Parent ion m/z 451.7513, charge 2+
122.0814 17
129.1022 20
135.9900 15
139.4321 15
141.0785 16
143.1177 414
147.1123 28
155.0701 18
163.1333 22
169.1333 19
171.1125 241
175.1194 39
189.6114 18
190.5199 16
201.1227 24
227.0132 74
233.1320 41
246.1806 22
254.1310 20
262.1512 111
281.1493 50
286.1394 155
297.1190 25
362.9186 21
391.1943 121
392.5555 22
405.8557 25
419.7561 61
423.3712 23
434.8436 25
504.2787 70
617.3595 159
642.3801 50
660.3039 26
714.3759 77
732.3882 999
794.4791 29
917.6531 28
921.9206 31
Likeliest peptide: AVDLIESR
How sure: secure, 99%
Precursor error: +1.3 ppm
Matched intensity: 75%
Cleavages seen: 6 of 7
Protein's organism: Arabidopsis thaliana
Neutral mass: 901.488 Da
Matched peaks: 143.1177: a2 | 171.1125: b2 | 175.1194: y1 | 262.1512: y2 | 286.1394: b3 | 391.1943: y3 | 504.2787: y4 | 617.3595: y5 | 714.3759: y6-18 | 732.3882: y6

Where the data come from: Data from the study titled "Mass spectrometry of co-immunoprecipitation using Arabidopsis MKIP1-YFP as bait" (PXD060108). The analysed material came from Arabidopsis thaliana. Recorded for this sample: strain: Col-0; extract: anti-YFP co-immunoprecipitate. Enzyme used for proteolysis: trypsin. Acquisition was done on Q Exactive. The software merged each recognised isotope cluster into one peak at charge 1.